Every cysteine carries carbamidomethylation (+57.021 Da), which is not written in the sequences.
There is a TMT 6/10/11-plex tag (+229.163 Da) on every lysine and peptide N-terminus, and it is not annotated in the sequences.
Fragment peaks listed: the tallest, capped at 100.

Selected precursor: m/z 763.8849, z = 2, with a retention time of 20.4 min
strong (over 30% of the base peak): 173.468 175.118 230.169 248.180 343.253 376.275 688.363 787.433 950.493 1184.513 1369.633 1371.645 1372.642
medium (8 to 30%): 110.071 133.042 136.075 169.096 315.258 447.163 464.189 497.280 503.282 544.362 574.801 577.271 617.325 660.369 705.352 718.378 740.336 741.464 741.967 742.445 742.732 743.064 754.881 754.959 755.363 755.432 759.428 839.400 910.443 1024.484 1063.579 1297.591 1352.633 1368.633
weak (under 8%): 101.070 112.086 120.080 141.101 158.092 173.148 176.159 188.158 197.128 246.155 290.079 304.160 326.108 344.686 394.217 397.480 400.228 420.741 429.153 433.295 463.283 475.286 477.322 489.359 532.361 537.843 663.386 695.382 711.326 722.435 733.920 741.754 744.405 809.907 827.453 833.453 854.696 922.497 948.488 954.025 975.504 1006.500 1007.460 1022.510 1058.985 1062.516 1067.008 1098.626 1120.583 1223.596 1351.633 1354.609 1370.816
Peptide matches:
1. LCNAVYICER (prob. 0.99)
Modified residues: only the fixed ones; Chemical formula: C62[13C]4H108N17[15N]O19S2; Matched intensity: 46%; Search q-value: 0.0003; Protein's organism: Chaetomium thermophilum; Order not shown by the fragments: none
Peak annotations: 175.12 (y1), 304.16 (y2), 464.19 (y3), 577.27 (y4), 740.34 (y5), 839.40 (y6), 910.44 (y7), 1024.48 (y8), 1184.51 (y9), 343.25 (b1), 503.28 (b2), 617.33 (b3), 688.36 (b4), 787.43 (b5), 950.49 (b6), 1063.58 (b7), 1223.60 (b8), 1352.63 (b9), 158.09 (y1-NH3), 447.16 (y3-NH3), 1007.46 (y8-NH3), 315.26 (a1), 475.29 (a2), 660.37 (a4), 922.50 (a6), 754.88 (p-H2O^2), 755.36 (p-NH3^2), 112.09 (immonium R-NH3), 133.04 (immonium C(cam)), 136.08 (immonium Y), 230.17 (tag ion)

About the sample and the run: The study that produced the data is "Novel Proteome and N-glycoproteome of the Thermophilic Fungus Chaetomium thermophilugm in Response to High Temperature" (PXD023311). This sample is of Thermochaetoides thermophila origin. Proteins were subjected to digestion with trypsin. The peptide ions were fragmented by HCD; the mass spectrometer was Q Exactive Plus.